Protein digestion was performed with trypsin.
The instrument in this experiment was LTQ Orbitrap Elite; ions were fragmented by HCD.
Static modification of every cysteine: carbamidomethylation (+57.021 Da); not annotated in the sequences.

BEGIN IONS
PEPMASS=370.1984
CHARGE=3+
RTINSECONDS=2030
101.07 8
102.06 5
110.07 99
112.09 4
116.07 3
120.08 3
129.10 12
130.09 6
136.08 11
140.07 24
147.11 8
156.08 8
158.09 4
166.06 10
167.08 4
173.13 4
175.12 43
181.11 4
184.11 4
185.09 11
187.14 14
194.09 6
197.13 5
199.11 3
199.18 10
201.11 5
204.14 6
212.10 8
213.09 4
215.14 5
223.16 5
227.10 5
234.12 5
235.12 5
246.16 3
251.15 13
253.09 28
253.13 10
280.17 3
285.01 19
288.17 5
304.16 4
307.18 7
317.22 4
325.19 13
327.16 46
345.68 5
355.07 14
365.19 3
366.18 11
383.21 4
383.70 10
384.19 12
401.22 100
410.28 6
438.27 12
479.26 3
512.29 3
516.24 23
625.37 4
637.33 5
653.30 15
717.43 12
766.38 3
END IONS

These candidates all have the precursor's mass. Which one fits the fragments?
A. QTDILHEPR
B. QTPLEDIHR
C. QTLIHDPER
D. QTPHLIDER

Option C. In terms of matched b and y ions, the counts are 3 for A, 1 for B, 9 for C and 2 for D.

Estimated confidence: very strong
Peak labels: {"175.12": "y1 +R", "304.16": "y2 +E", "401.22": "y3 +P", "201.11": "y3(2+)", "516.24": "y4 +D", "653.30": "y5 +H", "327.16": "y5(2+)", "766.38": "y6 +I", "383.70": "y6(2+)", "158.09": "y1-NH3", "383.21": "y3-H2O", "384.19": "y3-NH3", "212.10": "b2-H2O", "213.09": "b2-NH3", "325.19": "b3-H2O", "438.27": "b4-H2O", "288.17": "b5-H2O(2+)", "345.68": "b6-H2O(2+)", "101.07": "a1", "187.14": "int TL-CO", "197.13": "int TL-H2O", "199.11": "int PE-CO", "215.14": "int TL", "223.16": "int IH-CO", "227.10": "int PE", "251.15": "int IH", "253.09": "int HD", "366.18": "int IHD", "479.26": "int LIHD", "102.06": "Imm-E", "110.07": "Imm-H", "112.09": "Imm-R-NH3"}